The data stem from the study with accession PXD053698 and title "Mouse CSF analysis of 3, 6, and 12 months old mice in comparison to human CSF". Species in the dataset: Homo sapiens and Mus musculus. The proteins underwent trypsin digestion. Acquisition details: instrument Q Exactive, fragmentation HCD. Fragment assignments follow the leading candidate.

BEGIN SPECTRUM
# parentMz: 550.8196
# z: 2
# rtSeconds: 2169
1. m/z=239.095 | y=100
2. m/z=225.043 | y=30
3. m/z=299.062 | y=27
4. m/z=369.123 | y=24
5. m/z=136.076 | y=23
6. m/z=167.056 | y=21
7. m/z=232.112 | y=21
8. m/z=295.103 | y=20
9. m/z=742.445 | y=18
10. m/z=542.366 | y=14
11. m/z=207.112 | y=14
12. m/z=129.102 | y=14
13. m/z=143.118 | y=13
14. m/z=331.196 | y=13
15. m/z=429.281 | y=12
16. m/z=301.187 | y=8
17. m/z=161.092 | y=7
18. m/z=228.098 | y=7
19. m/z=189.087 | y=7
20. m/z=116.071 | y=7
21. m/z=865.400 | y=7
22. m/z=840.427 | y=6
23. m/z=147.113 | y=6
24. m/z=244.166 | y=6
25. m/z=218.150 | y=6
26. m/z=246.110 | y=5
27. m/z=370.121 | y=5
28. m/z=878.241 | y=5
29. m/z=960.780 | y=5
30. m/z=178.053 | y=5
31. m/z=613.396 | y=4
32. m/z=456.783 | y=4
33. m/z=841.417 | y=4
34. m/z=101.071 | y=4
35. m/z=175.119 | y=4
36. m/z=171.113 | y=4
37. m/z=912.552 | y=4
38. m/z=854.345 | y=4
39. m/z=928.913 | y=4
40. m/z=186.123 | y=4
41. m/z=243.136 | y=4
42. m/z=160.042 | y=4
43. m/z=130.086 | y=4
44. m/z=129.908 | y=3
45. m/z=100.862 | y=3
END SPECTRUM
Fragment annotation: y1 = 147.113; y2 = 244.166; y3 = 429.281; y4 = 542.366; y5 = 613.396; y6 = 742.445; y8 = 912.552; y8++ = 456.783; b2 = 189.087; b3 = 246.110; y1-H2O = 129.102; y1-NH3 = 130.086; b3-H2O = 228.098; a2 = 161.092
Peptide call: STGIEAIK(+57.02)PK (0.75)